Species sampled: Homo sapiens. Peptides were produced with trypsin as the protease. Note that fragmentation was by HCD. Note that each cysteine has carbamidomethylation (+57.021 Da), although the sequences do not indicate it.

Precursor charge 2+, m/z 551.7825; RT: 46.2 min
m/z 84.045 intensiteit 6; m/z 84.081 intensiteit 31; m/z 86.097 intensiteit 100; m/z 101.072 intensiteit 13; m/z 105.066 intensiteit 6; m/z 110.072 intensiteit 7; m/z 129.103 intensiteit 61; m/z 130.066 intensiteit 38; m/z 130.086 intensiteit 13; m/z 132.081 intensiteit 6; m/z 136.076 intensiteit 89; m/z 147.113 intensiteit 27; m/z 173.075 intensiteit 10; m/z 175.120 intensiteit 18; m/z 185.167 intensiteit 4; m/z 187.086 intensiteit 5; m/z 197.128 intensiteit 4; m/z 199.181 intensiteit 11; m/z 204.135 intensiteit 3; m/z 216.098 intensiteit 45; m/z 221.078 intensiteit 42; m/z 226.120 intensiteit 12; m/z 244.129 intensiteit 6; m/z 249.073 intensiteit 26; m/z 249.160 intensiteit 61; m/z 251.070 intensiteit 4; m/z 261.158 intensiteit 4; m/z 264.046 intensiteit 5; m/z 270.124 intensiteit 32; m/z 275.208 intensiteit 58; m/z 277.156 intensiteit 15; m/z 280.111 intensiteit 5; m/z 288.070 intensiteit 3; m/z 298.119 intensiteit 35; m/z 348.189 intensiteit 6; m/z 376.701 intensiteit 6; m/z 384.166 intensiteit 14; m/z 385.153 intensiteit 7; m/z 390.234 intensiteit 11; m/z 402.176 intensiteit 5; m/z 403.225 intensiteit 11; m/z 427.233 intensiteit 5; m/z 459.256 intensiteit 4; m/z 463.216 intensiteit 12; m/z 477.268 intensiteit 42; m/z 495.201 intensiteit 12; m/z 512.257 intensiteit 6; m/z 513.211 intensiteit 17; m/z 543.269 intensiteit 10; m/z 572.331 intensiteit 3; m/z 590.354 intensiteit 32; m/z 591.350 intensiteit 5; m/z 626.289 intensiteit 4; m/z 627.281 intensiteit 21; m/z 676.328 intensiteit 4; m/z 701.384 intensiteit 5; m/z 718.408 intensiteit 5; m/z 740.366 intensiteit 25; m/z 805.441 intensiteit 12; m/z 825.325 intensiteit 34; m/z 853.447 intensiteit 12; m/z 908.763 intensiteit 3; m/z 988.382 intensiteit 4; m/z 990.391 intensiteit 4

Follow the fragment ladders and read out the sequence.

The precursor has m/z 551.7825 and charge 2+, which gives a neutral mass of 1101.550 Da.

The y-ion series, read from the C-terminus, with a start of 19.018 (water plus a proton):
y1 147.113: +128.095 = K
y2 275.208: +128.095 = K
y3 390.234: +115.026 = D
y4 477.268: +87.034 = S
y5 590.354: +113.086 = L/I
y6 718.408: +128.054 = Q
y7 805.441: +87.033 = S
From: last y ion; to: whole peptide (MH+); difference: 297.12 = a gap of unknown composition

For the b series, read from the N-terminus and start from a proton (1.007):
b ion 298.119: +297.112 = a gap of unknown composition
b ion 385.153: +87.034 = S
b ion 513.211: +128.058 = Q
b ion 626.289: +113.078 = L/I

These steps get as far as [gap 297.112]SQLSDKK, leaving the gaps open. Mass does not tell L from I, so L stands for either.

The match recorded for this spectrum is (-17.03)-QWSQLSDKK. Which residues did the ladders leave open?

297.112 Da is (-17.03)-QW, whose residues add up to 297.111.
Peptide mass: 1101.545 Da (calculated).

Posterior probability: 0.99
Matched peaks: 84.045 [a1], 84.081 [immonium K-NH3], 86.097 [immonium L/I], 101.072 [immonium Q], 129.103 [y1-H2O], 130.086 [y1-NH3], 147.113 [y1], 270.124 [a2], 275.208 [y2], 280.111 [b2-H2O], 298.119 [b2], 384.166 [int(WSQ-H2O)], 385.153 [b3], 390.234 [y3], 402.176 [int(WSQ)], 403.225 [y7++], 459.256 [y4-H2O], 477.268 [y4], 495.201 [b4-H2O], 513.211 [b4], 543.269 [prec-NH3++], 590.354 [y5], 626.289 [b5], 701.384 [y6-NH3], 718.408 [y6], 805.441 [y7]